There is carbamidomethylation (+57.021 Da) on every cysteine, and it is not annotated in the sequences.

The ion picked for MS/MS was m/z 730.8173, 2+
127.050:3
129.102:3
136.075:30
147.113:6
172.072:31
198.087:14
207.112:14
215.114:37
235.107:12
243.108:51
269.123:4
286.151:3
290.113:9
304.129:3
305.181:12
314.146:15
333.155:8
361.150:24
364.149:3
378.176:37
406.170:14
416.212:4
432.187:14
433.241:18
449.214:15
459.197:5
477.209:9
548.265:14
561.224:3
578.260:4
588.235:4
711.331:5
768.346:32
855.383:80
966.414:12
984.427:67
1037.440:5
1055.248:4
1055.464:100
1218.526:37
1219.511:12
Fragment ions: 129.102 = y1-H2O | 136.075 = Imm-Y | 147.113 = y1 | 172.072 = b3 | 207.112 = AY-CO internal | 215.114 = a4 | 235.107 = AY internal | 243.108 = b4 | 305.181 = y3 | 364.149 = YAE internal | 378.176 = a5 | 406.170 = b5 | 416.212 = y4-NH3 | 433.241 = y4 | 449.214 = a6 | 459.197 = b6-H2O | 477.209 = b6 | 548.265 = y5 | 588.235 = b7-H2O | 711.331 = y6 | 768.346 = y7 | 855.383 = y8 | 966.414 = y9-H2O | 984.427 = y9 | 1055.464 = y10 | 1218.526 = y11
Peptide candidates:
1) GGGAYAESGYDQSAK, 0.99
Modified residues: none; Share of listed intensity explained: 84%; Backbone bonds with an ion: 11 of 14; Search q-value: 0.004; Observed mass: 1459.620 Da; Order not fixed by the main ion series: S13-A14

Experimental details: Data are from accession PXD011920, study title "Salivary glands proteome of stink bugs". Recorded for this sample: material: salivary glands (mature females); extract: soluble protein, trypsin digest. Enzyme used for proteolysis: trypsin. Instrument of acquisition: Q Exactive Plus.